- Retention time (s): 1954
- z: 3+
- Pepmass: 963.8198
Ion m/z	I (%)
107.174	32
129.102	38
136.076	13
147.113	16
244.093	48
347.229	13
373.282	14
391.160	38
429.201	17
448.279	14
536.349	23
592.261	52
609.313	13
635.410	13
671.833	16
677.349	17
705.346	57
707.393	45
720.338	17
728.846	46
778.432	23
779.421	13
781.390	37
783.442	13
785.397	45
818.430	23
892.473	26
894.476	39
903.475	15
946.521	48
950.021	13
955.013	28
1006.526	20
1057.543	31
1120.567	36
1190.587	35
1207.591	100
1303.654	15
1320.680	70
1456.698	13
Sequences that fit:
1. DQFYKVLYGNNNILSNNNAGTTTTVK (0.99)
Modified residues: none
Formula: C126H197N35O43
Calculated monoisotopic mass: 2888.4305 Da
Share of listed intensity explained: 67%
Bond coverage: 17 of 25
Peaks accounted for: 147.113 y1; 347.229 y3; 448.279 y4; 707.393 y7; 778.432 y8; 892.473 y9; 1006.526 y10; 1120.567 y11; 1207.591 y12; 1320.680 y13; 244.093 b2; 391.160 b3; 781.390 b6; 894.476 b7; 1057.543 b8; 671.833 b11 2+; 1456.698 b12; 728.846 b12 2+; 785.397 b13 2+; 129.102 y1-H2O; 1190.587 y12-NH3; 1303.654 y13-NH3; 720.338 b12-NH3 2+; 136.076 imm(Y)

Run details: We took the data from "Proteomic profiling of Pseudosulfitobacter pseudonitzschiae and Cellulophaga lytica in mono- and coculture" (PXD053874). Species in the dataset: Cellulophaga lytica and Pseudosulfitobacter pseudonitzschiae. Conditions of this sample: material: cells from agar colonies; medium: RMAR agar (1.2% agar). Peptides were produced with trypsin as the protease. The peptide ions were fragmented by HCD; the mass spectrometer was Orbitrap Exploris 480.